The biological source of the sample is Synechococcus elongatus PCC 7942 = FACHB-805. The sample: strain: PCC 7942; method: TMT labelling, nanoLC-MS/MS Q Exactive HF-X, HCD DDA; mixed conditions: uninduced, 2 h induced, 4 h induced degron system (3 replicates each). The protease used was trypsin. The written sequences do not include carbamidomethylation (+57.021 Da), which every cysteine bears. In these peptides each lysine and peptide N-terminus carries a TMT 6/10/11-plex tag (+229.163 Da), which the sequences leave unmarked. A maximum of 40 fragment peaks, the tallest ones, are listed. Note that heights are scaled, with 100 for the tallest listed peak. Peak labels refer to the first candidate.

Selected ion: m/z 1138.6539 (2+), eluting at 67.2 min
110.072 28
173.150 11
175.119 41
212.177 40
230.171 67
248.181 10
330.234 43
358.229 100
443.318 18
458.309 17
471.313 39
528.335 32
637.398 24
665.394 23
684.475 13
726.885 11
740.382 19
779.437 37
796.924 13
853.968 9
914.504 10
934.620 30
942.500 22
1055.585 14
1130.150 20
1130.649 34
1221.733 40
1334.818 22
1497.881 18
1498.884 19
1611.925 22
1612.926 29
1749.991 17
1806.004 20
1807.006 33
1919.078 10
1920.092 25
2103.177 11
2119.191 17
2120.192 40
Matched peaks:
175.119	y1
458.309	y4
684.475	y6
934.620	y8
1221.733	y11
1334.818	y12
1497.881	y13
1611.925	y14
1806.004	y16
1919.078	y17
358.229	b1
471.313	b2
528.335	b3
665.394	b4
779.437	b5
942.500	b6
1055.585	b7
740.382	b11^2
796.924	b12^2
330.234	a1
443.318	a2
637.398	a4
914.504	a6
1130.150	parent-NH3^2
110.072	immonium H
230.171	cleaved tag
1130.649	parent-NH3^2 iso1
1498.884	y13 iso1
1612.926	y14 iso1
1807.006	y16 iso1
Putative peptide: QLGHNYIGTEHLLLGLIR
Estimated probability: 99%
Modifications: only the fixed ones | Formula: C101[13C]4H171N28[15N]O27 | Precursor mass error: -3.1 ppm | Explained intensity: 82% | Residues whose order the peaks leave open: G8-E10, G15-I17